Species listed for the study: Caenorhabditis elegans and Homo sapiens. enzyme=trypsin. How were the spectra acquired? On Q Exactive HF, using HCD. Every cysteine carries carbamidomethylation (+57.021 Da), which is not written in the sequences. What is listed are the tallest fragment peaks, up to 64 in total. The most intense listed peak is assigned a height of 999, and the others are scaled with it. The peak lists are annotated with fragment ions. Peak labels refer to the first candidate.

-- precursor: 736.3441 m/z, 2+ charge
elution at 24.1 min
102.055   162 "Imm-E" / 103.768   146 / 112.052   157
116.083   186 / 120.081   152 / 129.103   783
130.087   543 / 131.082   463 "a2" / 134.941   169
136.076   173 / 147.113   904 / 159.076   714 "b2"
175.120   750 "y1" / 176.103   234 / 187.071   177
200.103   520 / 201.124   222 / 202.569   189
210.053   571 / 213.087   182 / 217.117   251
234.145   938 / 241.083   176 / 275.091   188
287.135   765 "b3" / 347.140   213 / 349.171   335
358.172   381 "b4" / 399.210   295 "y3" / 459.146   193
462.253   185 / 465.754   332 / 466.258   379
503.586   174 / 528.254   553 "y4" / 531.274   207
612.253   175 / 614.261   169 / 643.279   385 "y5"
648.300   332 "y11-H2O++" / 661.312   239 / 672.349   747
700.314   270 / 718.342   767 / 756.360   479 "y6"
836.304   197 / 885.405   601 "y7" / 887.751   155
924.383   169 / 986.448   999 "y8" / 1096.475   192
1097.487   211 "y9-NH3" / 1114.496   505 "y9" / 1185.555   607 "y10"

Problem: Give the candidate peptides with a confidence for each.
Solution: {"SAQAQTELDESHR": 0.99}